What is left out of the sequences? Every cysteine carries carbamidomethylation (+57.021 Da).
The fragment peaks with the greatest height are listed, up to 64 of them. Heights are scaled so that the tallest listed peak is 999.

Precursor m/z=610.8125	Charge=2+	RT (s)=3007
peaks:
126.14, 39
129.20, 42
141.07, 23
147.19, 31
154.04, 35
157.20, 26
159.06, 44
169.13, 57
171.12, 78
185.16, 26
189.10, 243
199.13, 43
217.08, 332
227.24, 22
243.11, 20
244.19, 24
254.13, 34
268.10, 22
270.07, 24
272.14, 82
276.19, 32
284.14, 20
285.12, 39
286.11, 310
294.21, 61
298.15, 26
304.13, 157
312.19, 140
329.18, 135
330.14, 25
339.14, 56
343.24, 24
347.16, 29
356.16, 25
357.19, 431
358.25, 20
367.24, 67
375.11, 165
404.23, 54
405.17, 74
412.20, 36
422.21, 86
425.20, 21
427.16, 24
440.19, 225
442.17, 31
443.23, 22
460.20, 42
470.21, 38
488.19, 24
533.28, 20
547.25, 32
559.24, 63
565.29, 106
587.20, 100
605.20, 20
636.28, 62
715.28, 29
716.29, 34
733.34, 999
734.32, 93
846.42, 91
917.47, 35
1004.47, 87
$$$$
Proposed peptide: SESAIPAE(+14.02)QFK
Posterior probability: 90%
Next best: none in contention
Modifications: methylation on E8; Elemental formula: C54H85N13O19; Share of listed intensity explained: 69%; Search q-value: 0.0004; Observed mass: 1219.610 Da; Stretches of unproven order: S1-E2
What each peak is:
mz,ion
147.19,y1
189.10,a2
199.13,b2-H2O
217.08,b2
286.11,b3-H2O
294.21,y2
304.13,b3
347.16,a4
357.19,b4-H2O
358.25,b4-H2O M+1
367.24,y6++
375.11,b4
404.23,y3-H2O
405.17,y3-NH3
422.21,y3
460.20,a5
470.21,b5-H2O
488.19,b5
547.25,y4-H2O
565.29,y4
636.28,y5
715.28,y6-H2O
716.29,y6-NH3
733.34,y6
734.32,y6 M+1
846.42,y7
917.47,y8
1004.47,y9

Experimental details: The sample derives from Salmonella phage SPN3US. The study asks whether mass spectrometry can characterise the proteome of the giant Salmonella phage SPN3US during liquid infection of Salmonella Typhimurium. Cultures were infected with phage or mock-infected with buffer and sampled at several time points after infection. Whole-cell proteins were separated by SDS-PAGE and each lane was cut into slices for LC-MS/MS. Peptides were generated by digestion with trypsin. What were the spectra measured on? Orbitrap Fusion Lumos. The fragment scans are low resolution (about ±0.5 m/z).